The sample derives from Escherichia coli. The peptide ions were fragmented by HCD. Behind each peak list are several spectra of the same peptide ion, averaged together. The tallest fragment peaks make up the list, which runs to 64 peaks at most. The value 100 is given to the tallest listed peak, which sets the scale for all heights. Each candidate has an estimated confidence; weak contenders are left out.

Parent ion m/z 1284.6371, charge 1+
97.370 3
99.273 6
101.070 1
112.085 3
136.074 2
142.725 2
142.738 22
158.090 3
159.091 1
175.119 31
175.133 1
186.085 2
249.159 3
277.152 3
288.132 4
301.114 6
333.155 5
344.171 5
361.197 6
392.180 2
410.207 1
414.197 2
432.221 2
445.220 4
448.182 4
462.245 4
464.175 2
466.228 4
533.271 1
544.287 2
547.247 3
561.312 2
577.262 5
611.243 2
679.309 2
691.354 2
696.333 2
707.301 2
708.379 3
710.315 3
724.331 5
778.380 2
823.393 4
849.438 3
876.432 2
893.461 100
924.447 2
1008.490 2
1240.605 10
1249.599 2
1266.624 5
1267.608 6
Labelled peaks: [(175.119, "y1"), (361.197, "y2"), (462.245, "y3"), (561.312, "y4"), (708.379, "y5"), (893.461, "y7"), (1008.490, "y8"), (277.152, "b2"), (392.180, "b3"), (577.262, "b5"), (724.331, "b6"), (823.393, "b7"), (924.447, "b8"), (691.354, "y5-NH3"), (876.432, "y7-NH3"), (707.301, "b6-NH3"), (249.159, "a2"), (696.333, "a6"), (1266.624, "p-H2O"), (1267.608, "p-NH3"), (158.090, "int. GQ-CO"), (186.085, "int. GQ"), (288.132, "int. TW"), (301.114, "int. DGQ"), (333.155, "int. GQF"), (414.197, "int. IDGQ"), (432.221, "int. GQFV"), (448.182, "int. DGQF"), (101.070, "Q immonium"), (112.085, "R-NH3 immonium"), (136.074, "Y immonium"), (159.091, "W immonium")]
Shortlist:
1) YIDGQFVTWR	confident
Chemical formula: C61H85N15O16
Intensity explained: 74%
Backbone bonds with an ion: 7 of 9
Source protein: Lactaldehyde dehydrogenase (aldA, P25553)
Location: 10-19
Stretches of unproven order: Y1-I2, G4-Q5